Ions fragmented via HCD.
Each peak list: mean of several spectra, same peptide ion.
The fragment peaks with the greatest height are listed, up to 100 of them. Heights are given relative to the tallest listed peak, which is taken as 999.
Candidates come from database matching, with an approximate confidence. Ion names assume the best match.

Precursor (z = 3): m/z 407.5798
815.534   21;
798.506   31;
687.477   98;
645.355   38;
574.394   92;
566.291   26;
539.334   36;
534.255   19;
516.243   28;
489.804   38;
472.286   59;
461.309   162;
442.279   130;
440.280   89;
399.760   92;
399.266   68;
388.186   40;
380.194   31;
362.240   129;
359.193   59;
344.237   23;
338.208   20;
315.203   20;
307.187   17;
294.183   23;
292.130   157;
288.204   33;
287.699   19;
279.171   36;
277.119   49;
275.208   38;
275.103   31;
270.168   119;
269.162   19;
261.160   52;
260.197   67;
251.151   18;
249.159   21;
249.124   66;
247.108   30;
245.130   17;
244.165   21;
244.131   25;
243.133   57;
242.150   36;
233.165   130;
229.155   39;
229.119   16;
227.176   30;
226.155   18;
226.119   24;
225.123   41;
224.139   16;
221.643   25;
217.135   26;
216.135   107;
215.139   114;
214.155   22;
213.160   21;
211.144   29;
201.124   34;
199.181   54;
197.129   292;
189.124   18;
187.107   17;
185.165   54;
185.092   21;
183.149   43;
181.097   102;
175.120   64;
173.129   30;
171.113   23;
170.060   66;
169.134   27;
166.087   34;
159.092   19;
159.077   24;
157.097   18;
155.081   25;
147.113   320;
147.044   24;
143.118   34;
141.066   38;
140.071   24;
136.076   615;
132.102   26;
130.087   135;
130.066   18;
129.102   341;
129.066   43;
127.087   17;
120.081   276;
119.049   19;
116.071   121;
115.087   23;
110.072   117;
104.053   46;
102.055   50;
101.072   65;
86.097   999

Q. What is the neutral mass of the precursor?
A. Neutral mass: 1219.718 Da; formula: (m/z − 1.00728) × 3.

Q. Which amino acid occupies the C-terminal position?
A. The residue is lysine (K).

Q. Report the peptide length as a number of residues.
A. Length: 10 residues.

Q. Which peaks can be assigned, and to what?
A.
| m/z | ion |
|---|---|
| 147.113 | y1 +K |
| 275.208 | y2 +K |
| 362.240 | y3 +S |
| 461.309 | y4 +V |
| 574.394 | y5 +L |
| 287.699 | y5++ |
| 687.477 | y6 +L |
| 344.237 | y6++ |
| 815.534 | y7 +Q |
| 489.804 | y8++ +Y |
| 243.133 | b2 +EL |
| 534.255 | b4 +YQ |
| 129.102 | y1-H2O |
| 130.087 | y1-NH3 |
| 798.506 | y7-NH3 |
| 399.266 | y7-H2O++ |
| 399.760 | y7-NH3++ |
| 225.123 | b2-H2O |
| 388.186 | b3-H2O |
| 516.243 | b4-H2O |
| 102.055 | a1 |
| 215.139 | a2 |
| 185.165 | int(LV-CO) |
| 187.107 | int(VS) |
| 199.181 | int(LL-CO) |
| 213.160 | int(LV) |
| 214.155 | int(QL-CO) |
| 216.135 | int(SK) |
| 227.176 | int(LL) |
| 242.150 | int(QL) |
| 292.130 | int(YQ) |
| 315.203 | int(VSK) |
| 86.097 | Imm-L/I |
| 101.072 | Imm-Q |
| 136.076 | Imm-Y |
| 217.135 | int(SK) M+1 |

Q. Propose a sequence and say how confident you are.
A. ELYQLLVSKK
Assignment confidence: 99%

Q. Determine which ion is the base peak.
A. m/z 86.097 is assigned as Imm-L/I, that is, the immonium ion of leucine or isoleucine.

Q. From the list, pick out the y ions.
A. y1, y2, y3, y4, y5, y6, y7 and y8.

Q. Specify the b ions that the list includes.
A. b2 and b4.

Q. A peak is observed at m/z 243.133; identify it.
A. m/z 243.133: b2, the first 2 residues (EL), charge 1+.